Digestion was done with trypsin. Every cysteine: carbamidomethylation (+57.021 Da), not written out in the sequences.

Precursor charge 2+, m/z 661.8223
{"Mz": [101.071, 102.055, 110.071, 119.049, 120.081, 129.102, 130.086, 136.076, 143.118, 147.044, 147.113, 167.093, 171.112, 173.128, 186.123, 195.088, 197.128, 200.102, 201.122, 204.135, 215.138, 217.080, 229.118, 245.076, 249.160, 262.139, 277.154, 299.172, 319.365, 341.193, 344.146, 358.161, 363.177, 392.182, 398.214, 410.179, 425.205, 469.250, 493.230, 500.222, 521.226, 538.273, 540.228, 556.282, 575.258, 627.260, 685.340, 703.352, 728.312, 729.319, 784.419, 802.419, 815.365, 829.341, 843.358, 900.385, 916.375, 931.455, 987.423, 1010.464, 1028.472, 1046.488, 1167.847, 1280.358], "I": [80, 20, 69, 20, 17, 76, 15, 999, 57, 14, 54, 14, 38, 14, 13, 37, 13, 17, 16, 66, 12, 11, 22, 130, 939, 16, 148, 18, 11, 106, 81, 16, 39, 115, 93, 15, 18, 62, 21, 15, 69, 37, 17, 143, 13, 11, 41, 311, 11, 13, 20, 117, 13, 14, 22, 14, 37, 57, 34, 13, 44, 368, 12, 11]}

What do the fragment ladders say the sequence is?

Precursor m/z 661.8223, charge 2+, neutral mass 1321.630 Da.

y ions, from the C-terminus, starting at water plus a proton (19.018):
y1 147.113: +128.095 = K
y2 204.135: +57.022 = G
y3 341.193: +137.058 = H
y4 398.214: +57.021 = G
y5 469.250: +71.036 = A
y6 556.282: +87.032 = S
y7 703.352: +147.070 = F
y8 802.419: +99.067 = V
y9 931.455: +129.036 = E
y10 1046.488: +115.033 = D
From the last y ion to the intact peptide (MH+): 276.15 = a gap, perhaps L/I + Y

Start at 1.007 (a proton) and follow the b series from the N-terminus:
b2 277.154: +276.147 = a gap, perhaps L/I + Y
b3 392.182: +115.028 = D
b4 521.226: +129.044 = E

What the steps support is <276.147>DEVFSAGHGK; they leave the rest open.

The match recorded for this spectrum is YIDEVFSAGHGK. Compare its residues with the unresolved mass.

276.147: YI, 276.147 by calculation
Whole peptide: calculated 1321.630 Da, measured 1321.630.

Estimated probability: 0.99
Peaks accounted for:
102.055 → immonium E
110.071 → immonium H
120.081 → immonium F
129.102 → y1-H2O
130.086 → y1-NH3
136.076 → immonium Y
147.113 → y1
167.093 → int GH-CO
186.123 → y2-H2O
195.088 → int GH
201.122 → int ID-CO
204.135 → y2
217.080 → int DE-CO
229.118 → int ID
245.076 → int DE
249.160 → a2
277.154 → b2
341.193 → y3
344.146 → int DEV
358.161 → int IDE
392.182 → b3
398.214 → y4
469.250 → y5
493.230 → a4
521.226 → b4
538.273 → y6-H2O
556.282 → y6
685.340 → y7-H2O
703.352 → y7
802.419 → y8
931.455 → y9
1028.472 → y10-H2O
1046.488 → y10